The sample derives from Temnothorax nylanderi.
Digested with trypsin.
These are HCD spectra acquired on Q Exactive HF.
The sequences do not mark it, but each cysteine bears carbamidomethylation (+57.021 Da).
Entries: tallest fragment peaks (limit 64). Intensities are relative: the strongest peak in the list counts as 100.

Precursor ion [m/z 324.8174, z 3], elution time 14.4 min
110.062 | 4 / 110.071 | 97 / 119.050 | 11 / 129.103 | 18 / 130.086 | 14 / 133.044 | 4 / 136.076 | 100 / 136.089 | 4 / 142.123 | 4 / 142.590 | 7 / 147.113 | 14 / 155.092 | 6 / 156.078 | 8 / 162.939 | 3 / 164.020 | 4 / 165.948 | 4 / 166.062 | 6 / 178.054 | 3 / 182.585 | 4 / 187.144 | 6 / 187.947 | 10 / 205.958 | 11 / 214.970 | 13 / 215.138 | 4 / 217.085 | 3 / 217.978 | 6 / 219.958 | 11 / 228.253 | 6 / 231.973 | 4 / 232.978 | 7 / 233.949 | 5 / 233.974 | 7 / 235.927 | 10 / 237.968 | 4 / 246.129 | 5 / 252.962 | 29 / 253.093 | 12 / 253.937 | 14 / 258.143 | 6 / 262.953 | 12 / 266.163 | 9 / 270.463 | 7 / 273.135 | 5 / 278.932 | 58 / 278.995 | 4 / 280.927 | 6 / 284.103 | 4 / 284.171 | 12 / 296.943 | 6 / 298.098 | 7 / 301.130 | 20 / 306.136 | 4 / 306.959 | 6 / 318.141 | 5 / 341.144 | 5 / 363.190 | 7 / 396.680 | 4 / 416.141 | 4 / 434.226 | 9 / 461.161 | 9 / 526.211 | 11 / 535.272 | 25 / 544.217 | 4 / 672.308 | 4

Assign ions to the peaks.
147.113 is y1, 284.171 is y2, 142.590 is y2++, 672.308 is y5, 270.463 is y6+++, 301.130 is b2, 461.161 is b3, 129.103 is y1-H2O, 130.086 is y1-NH3, 266.163 is y2-H2O, 396.680 is y6-NH3++, 273.135 is a2, 526.211 is internal HCLD, 110.071 is imm. H, 133.044 is imm. C(cam), 136.076 is imm. Y

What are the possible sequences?
YHCLDHK
Match confidence: 85%
Other possibilities: none close